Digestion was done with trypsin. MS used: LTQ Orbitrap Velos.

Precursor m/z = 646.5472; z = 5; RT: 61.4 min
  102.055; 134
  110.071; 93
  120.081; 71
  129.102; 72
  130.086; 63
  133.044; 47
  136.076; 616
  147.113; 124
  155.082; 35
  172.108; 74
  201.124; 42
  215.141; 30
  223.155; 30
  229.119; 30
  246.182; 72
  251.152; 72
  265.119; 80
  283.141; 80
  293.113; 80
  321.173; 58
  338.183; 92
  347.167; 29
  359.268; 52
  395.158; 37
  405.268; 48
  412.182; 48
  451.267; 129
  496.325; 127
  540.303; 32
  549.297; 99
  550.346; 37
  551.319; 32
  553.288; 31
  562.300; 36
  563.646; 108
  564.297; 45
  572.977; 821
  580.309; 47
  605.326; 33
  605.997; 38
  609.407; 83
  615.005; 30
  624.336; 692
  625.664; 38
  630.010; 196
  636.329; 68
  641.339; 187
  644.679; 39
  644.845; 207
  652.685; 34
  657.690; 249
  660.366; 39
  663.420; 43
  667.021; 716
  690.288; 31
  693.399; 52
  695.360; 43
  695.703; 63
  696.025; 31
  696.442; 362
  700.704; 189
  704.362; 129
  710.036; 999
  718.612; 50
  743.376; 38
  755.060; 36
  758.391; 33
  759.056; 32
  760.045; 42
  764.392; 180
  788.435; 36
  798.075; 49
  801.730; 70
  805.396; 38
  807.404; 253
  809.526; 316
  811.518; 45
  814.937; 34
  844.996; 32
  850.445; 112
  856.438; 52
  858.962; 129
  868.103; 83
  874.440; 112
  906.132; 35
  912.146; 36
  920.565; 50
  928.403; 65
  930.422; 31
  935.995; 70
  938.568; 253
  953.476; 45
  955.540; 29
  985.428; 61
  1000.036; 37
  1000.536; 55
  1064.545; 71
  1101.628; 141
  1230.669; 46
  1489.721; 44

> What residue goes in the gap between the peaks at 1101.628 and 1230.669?
Peak-to-peak difference 129.041; matches glutamate (E), residue mass 129.043.

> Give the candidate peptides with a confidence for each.
SLRRPETSYRQTGLAPGQEYEISLHIVK
Certainty: secure, 99%

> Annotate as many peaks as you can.
m/z 102.055: Imm-E
m/z 110.071: Imm-H
m/z 129.102: y1-H2O
m/z 130.086: y1-NH3
m/z 136.076: Imm-Y
m/z 147.113: y1
m/z 155.082: internal-PG
m/z 201.124: b2
m/z 223.155: internal-LH-CO
m/z 246.182: y2
m/z 251.152: internal-LH
m/z 265.119: internal-EY-CO
m/z 283.141: internal-PGQ
m/z 293.113: internal-EY
m/z 338.183: internal-SLH
m/z 359.268: y3
m/z 405.268: y7^2
m/z 412.182: internal-PGQE
m/z 451.267: internal-ISLH
m/z 496.325: y4
m/z 549.297: b14^3
m/z 551.319: y9^2
m/z 572.977: b15^3
m/z 605.326: b16^3
m/z 609.407: y5
m/z 624.336: b17^3
m/z 667.021: b18^3
m/z 696.442: y6
m/z 710.036: b19^3
m/z 758.391: b13-NH3^2
m/z 764.392: b20^3
m/z 807.404: b21^3
m/z 809.526: y7
m/z 814.937: b14-NH3^2
m/z 850.445: b15-NH3^2
m/z 858.962: b15^2
m/z 906.132: y24^3
m/z 920.565: y8-H2O
m/z 935.995: b17^2
m/z 938.568: y8
m/z 1000.036: b18^2
m/z 1000.536: b18^2 isotope
m/z 1064.545: b19^2
m/z 1101.628: y9
m/z 1230.669: y10

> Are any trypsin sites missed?
Missed cleavages: 2; C-terminal to R3 and R10.

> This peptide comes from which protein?
Tenascin (Tnc, Q80YX1), residues 760 to 787.

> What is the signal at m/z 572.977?
m/z: 572.977 | Ion: b15^3 | Description: the first 15 residues (SLRRPETSYRQTGLA), charge 3+